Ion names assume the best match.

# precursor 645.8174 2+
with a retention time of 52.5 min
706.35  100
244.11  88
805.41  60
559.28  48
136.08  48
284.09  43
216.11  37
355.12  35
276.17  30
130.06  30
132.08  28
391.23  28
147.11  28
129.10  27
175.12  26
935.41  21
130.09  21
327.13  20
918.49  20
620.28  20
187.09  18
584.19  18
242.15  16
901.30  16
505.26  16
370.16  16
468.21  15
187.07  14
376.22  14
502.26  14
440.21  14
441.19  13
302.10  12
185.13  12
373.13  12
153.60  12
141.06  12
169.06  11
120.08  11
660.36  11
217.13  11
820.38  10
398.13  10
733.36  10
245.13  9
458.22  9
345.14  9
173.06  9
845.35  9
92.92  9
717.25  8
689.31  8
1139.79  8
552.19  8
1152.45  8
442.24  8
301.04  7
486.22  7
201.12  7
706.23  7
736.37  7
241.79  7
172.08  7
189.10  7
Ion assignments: 175.12 (y1 +R), 276.17 (y2 +T), 502.26 (y4 +PE), 559.28 (y5 +G), 706.35 (y6 +F), 805.41 (y7 +V), 187.07 (b2 +EG), 302.10 (b3 +D), 373.13 (b4 +A), 486.22 (b5 +L), 169.06 (b2-H2O), 284.09 (b3-H2O), 355.12 (b4-H2O), 468.21 (b5-H2O), 345.14 (a4), 458.22 (a5), 120.08 (immonium F)
Hits:
* EGDALVFGPETR 0.99
PTMs: none
Precursor error: -3.8 ppm
Protein match: Putative tRNA (cytidine(34)-2'-O)-methyltransferase (yibK, A0A0K2GBG5)
Position in protein: 93-104
Taxon: Nitrospira moscoviensis
Observed mass: 1289.620 Da
Order taken from the database: E1-G2, P9-E10

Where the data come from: Taxonomy: Nitrospira moscoviensis. Protein digestion was performed with trypsin. Spectrometer: Q Exactive.